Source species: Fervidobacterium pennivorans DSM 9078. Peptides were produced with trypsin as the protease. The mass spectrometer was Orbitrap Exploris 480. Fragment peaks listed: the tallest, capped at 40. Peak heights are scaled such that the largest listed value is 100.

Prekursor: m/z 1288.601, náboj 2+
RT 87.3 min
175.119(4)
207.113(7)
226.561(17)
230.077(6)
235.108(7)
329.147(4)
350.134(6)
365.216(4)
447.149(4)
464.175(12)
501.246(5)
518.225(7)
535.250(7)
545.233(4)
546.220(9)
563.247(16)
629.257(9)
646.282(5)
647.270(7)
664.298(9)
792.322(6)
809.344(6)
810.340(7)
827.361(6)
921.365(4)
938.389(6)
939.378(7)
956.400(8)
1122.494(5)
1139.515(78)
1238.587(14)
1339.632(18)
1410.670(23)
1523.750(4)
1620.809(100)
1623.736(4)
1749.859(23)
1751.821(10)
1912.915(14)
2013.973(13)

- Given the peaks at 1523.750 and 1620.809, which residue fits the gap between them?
  The two peaks differ by 97.059; this matches proline (P), residue mass 97.053.

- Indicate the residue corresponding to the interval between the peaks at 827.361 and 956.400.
  Delta = 129.039; match: glutamate (E) (residue mass 129.043).

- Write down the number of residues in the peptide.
  The peptide has 21 residues.

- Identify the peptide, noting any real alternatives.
  SFDNVTYEPIATVPNTYYYYR - 99%

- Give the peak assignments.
  y1 at 175.119, y3 at 501.246, y8 at 1139.515, y9 at 1238.587, y10 at 1339.632, y11 at 1410.670, y12 at 1523.750, y13 at 1620.809, y16 at 2013.973, b2 at 235.108, b3 at 350.134, b4 at 464.175, b5 at 563.247, b6 at 664.298, b7 at 827.361, b8 at 956.400, b17 at 1912.915, y8-NH3 at 1122.494, b4-NH3 at 447.149, b5-H2O at 545.233, b5-NH3 at 546.220, b6-H2O at 646.282, b6-NH3 at 647.270, b7-H2O at 809.344, b8-H2O at 938.389, b8-NH3 at 939.378, a2 at 207.113, a5 at 535.250, int DN at 230.077, int DNV at 329.147

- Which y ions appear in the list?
  y1, y3, y8, y9, y10, y11, y12, y13 and y16.

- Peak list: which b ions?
  b2, b3, b4, b5, b6, b7, b8 and b17.

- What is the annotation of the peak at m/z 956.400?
  Ion b8 is the peak at m/z 956.400: the first 8 residues (SFDNVTYE), charge 1+.